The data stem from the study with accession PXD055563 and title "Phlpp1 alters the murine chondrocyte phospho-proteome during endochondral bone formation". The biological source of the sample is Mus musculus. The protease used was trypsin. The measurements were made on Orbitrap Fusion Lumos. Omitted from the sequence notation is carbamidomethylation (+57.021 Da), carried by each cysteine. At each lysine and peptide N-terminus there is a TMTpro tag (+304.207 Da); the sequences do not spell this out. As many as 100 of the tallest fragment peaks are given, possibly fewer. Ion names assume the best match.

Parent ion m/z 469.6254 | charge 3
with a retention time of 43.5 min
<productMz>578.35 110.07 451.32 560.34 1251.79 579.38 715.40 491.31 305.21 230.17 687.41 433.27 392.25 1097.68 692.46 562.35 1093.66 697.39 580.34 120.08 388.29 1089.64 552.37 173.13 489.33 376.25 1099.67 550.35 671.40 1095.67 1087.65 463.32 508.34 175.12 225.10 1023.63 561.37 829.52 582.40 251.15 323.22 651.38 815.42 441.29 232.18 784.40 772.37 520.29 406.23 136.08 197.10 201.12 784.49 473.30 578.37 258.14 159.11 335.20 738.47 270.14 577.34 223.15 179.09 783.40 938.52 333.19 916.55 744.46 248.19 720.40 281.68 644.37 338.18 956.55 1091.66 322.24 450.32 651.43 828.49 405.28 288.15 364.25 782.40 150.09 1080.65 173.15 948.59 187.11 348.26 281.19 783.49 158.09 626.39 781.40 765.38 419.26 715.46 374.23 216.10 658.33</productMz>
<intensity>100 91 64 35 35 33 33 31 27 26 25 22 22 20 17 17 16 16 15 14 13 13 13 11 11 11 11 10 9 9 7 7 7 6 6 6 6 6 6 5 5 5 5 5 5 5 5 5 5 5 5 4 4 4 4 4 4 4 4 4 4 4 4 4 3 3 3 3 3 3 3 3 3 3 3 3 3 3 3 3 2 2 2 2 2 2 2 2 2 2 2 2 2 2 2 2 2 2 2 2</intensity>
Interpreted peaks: 110.07 (Imm-H), 197.10 (internal SH-CO), 223.15 (internal HL-CO), 225.10 (internal SH), 251.15 (internal HL), 281.68 (y2-NH3^2), 305.21 (whole tag), 338.18 (internal SHL), 451.32 (y1), 463.32 (a2), 473.30 (b2-H2O), 491.31 (b2), 550.35 (a3), 560.34 (b3-H2O), 561.37 (y2-H2O), 562.35 (y2-NH3), 578.35 (b3), 579.38 (y2), 687.41 (a4), 692.46 (y3), 697.39 (b4-H2O), 715.40 (b4), 828.49 (b5), 829.52 (y4), 916.55 (y5), 956.55 (b6)
Interpretation: VSSHLQK
Assignment confidence: medium
Other candidates: SVSHLQK [very low]